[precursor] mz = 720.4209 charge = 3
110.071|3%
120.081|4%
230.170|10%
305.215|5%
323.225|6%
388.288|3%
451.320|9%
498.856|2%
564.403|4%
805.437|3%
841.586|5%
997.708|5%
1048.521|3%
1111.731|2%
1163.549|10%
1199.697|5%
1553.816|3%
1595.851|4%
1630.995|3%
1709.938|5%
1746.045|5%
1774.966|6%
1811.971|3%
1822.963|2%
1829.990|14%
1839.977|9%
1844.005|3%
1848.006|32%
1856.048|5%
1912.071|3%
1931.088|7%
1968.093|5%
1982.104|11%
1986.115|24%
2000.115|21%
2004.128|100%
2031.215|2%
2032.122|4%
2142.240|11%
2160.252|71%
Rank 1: EENK[+304.2071]GGEDK[+304.2071]LK[+304.2071] (0.85)
PTMs: a TMTpro tag on K4, a TMTpro tag on K9 and a TMTpro tag on K11
Formula: C75[13C]21H162N18[15N]6O30
Calculated mass: 2158.2415 Da
Precursor error: -0.3 ppm
Intensity explained: 10%
Protein match: 14-3-3 protein epsilon (Ywhae, P62260)
Location: 70-80
Observed mass: 2158.241 Da
Matched peaks:
451.320	y1
564.403	y2
498.856	y3 2+
1111.731	y4
805.437	b4
1048.521	b7
1163.549	b8
1595.851	b9
305.215	tag ion

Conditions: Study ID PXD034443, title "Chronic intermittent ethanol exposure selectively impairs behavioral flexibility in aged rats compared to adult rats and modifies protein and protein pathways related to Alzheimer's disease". The analysed material came from Rattus norvegicus. Protease: trypsin. Instrument used: Q Exactive HF.